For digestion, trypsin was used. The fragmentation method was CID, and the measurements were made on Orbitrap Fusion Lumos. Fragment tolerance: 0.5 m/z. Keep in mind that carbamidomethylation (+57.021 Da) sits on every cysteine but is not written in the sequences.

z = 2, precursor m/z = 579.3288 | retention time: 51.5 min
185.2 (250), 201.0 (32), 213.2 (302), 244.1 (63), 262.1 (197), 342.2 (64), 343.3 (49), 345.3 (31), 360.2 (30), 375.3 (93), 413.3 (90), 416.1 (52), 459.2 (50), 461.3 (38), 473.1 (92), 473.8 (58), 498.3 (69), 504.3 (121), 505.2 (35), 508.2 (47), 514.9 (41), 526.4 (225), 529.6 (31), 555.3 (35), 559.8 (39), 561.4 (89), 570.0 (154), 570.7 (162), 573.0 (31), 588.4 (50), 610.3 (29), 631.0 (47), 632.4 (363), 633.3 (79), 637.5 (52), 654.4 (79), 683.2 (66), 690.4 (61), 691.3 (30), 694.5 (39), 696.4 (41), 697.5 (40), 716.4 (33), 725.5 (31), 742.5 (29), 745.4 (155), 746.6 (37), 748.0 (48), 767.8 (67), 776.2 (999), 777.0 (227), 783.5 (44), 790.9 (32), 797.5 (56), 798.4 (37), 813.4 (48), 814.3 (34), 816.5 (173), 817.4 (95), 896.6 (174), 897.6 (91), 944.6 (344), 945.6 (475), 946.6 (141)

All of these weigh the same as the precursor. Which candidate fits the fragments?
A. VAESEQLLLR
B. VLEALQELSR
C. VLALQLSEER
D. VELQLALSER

VLEALQELSR, option B. Per candidate, the matched b and y ions number 2 for A, 16 for B, 6 for C and 6 for D.

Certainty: 99%
Fragment annotation:
| m/z | ion |
|---|---|
| 185.2 | a2 |
| 213.2 | b2 |
| 262.1 | y2 |
| 342.2 | b3 |
| 375.3 | y3 |
| 413.3 | b4 |
| 473.1 | y8^2 |
| 504.3 | y4 |
| 505.2 | y4 iso1 |
| 526.4 | b5 |
| 632.4 | y5 |
| 633.3 | y5 iso1 |
| 637.5 | b6-17 |
| 654.4 | b6 |
| 745.4 | y6 |
| 746.6 | y6 iso1 |
| 783.5 | b7 |
| 816.5 | y7 |
| 817.4 | y7 iso1 |
| 896.6 | b8 |
| 897.6 | b8 iso1 |
| 945.6 | y8 |
| 946.6 | y8 iso1 |